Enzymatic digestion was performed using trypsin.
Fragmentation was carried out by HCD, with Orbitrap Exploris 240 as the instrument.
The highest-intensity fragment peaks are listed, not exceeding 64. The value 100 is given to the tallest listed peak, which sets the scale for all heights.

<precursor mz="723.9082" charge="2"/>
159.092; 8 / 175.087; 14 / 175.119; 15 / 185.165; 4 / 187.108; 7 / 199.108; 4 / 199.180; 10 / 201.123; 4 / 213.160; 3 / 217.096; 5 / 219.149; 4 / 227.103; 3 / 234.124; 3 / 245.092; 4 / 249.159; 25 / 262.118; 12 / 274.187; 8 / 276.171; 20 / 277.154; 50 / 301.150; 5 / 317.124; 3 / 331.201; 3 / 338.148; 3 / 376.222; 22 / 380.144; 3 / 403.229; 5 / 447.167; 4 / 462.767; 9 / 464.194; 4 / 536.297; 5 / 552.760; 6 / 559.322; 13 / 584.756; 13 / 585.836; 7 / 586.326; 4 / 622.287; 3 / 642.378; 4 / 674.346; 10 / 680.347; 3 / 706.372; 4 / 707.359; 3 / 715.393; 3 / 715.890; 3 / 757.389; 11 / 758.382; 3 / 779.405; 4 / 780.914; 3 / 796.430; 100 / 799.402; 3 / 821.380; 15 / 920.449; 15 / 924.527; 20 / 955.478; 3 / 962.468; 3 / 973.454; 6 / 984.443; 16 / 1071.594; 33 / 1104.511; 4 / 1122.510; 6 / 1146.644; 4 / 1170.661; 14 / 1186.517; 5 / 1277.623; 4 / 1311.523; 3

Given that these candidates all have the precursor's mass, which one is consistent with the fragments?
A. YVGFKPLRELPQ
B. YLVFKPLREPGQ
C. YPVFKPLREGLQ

B fits best. The number of matched b and y ions is 2 for A, 11 for B and 1 for C.

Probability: 0.99
Peak identities: y3 = 301.150, y7 = 796.430, y8 = 924.527, y8^2+ = 462.767, y9 = 1071.594, y9^2+ = 536.297, y10 = 1170.661, y10^2+ = 585.836, y11^2+ = 642.378, b2 = 277.154, b3 = 376.222, y7-NH3 = 779.405, a2 = 249.159, precursor-NH3^2+ = 715.393, internal LV-CO = 185.165, internal EP-CO = 199.108, internal LV = 213.160, internal EP = 227.103, internal FK = 276.171, precursor-NH3^2+ 13C = 715.890